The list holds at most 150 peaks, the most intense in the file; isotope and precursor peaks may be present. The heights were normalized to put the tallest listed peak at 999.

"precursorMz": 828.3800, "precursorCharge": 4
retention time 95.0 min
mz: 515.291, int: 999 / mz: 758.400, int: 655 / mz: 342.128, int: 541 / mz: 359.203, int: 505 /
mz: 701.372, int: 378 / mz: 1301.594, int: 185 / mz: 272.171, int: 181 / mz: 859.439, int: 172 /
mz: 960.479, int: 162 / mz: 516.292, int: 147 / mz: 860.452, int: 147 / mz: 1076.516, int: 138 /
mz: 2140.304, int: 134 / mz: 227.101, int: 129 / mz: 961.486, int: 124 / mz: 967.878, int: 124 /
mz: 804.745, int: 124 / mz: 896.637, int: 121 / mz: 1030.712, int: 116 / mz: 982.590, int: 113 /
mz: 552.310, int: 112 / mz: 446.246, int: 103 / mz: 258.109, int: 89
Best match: KQEVPHDGPMC(cam)DLLWSDPEDTTGWGVSPR selected as M+1, strong, 90%
Molecular formula: C143H213N39O48S2 | Calculated monoisotopic mass: 3308.4867 Da | Intensity explained: 78% | Source protein: Serine/threonine-protein phosphatase 4 catalytic subunit (PPP4C, P60510) | Protein positions: 183-211 | Precursor neutral mass: 3309.491 Da (M+1 peak) | Order taken from the database: K1-D17, P18-D20, G25-V26, P28-R29
Annotation: {"227.10": "int. PE", "258.11": "int. QE", "272.17": "y_2", "342.13": "int. DPE", "359.20": "y_3", "515.29": "y_5", "516.29": "y_5 isotope", "701.37": "y_6", "758.40": "y_7", "859.44": "y_8", "960.48": "y_9", "961.49": "y_9 isotope", "1301.59": "y_12"}

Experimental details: Species of origin: Homo sapiens. HEK cells SILAC-labelled and pulsed with azidohomoalanine; newly synthesized proteins enriched by click chemistry (BONCAT) or whole lysate used; tryptic peptides fractionated by HILIC; LC-MS/MS on Q Exactive. Recorded for this sample: material: cultured cells; fraction: HILIC fraction 13. The digest was prepared with trypsin. Peptides were fragmented with HCD.